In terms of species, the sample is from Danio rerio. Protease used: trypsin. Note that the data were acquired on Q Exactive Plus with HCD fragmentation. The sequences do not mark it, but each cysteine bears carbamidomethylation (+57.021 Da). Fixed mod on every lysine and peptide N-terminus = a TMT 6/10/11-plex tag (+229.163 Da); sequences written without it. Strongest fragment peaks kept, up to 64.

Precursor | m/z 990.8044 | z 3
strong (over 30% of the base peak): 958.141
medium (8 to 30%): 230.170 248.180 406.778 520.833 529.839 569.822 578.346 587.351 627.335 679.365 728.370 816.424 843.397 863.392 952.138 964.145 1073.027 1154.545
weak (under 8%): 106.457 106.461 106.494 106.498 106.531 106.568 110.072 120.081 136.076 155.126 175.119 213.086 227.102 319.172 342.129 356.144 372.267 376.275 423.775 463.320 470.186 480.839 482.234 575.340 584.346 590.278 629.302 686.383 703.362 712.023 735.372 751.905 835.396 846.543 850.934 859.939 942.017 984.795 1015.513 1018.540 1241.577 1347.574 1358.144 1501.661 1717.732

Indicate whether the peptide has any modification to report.
Yes; phosphorylation on S3.

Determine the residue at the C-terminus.
The residue is arginine (R).

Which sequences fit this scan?
RKS[Phospho]IDDSEMESPVDDVFYSGR
How sure: 0.99

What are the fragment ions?
120.081 -> imm F; 136.076 -> imm Y; 175.119 -> y1; 230.170 -> tag ion; 319.172 -> y3; 372.267 -> b2^2; 406.778 -> b3-98^2; 463.320 -> b4-98^2; 482.234 -> y4; 520.833 -> b5-98^2; 569.822 -> b5^2; 578.346 -> b6-98^2; 627.335 -> b6^2; 629.302 -> y5; 686.383 -> b8-98^2; 728.370 -> y6; 735.372 -> b8^2; 751.905 -> b9-98^2; 816.424 -> b10-98^2; 843.397 -> y7; 859.939 -> b11-98^2; 958.141 -> precursor-98^3; 984.795 -> precursor-18^3; 1015.513 -> b14-98^2; 1073.027 -> b15-98^2; 1154.545 -> y10; 1241.577 -> y11; 1501.661 -> y13; 1717.732 -> y15

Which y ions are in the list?
y1, y3, y4, y5, y6, y7, y10, y11, y13 and y15.

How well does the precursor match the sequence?
The calculated m/z comes out at 990.8034, for an error of +1.0 ppm.

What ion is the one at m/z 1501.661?
What appears at m/z 1501.661 is y13, namely the last 13 residues (MESPVDDVFYSGR), charge 1+.

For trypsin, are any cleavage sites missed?
The chain stayed uncut after R1 and K2, which makes 2.